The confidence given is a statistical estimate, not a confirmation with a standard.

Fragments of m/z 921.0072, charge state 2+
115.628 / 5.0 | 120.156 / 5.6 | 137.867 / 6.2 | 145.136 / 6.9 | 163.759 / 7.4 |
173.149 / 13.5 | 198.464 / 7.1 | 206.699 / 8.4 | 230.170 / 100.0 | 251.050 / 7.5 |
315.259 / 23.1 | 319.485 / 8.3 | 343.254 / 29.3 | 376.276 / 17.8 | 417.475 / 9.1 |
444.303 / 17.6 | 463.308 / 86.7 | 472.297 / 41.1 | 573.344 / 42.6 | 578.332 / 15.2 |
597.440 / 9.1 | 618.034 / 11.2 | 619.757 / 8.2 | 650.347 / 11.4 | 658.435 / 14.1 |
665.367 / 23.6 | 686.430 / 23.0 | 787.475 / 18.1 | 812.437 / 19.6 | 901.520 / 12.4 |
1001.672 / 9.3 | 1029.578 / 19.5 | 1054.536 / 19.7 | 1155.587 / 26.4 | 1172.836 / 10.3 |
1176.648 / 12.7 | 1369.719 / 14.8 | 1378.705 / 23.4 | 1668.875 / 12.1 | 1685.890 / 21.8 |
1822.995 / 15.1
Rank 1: (tmt)-LETLTNQFSDSK(tmt) (very strong, 99%)
Modifications: a TMT 6/10/11-plex tag on the N-terminus and a TMT 6/10/11-plex tag on K12 | Elemental formula: C75[13C]8H135N17[15N]2O27 | Mass error: +0.8 ppm | Intensity explained: 76% | Backbone bonds with an ion: 11 of 11 | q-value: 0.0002 | Species: Canis lupus | Precursor neutral mass: 1840.000 Da | Order taken from the database: none
Fragment ions:
y1 376.276
y2 463.308
y3 578.332
y4 665.367
y5 812.437
y7 1054.536
y8 1155.587
y10 1369.719
b1 343.254
b2 472.297
b3 573.344
b4 686.430
b5 787.475
b6 901.520
b7 1029.578
b8 1176.648
b10 1378.705
a1 315.259
a2 444.303
a4 658.435
cleaved tag 230.170

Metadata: Organism: Canis lupus familiaris. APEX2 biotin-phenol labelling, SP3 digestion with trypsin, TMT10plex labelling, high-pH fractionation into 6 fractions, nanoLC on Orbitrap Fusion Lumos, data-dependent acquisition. Digestion of the proteins employed trypsin. The data come from Orbitrap Fusion Lumos.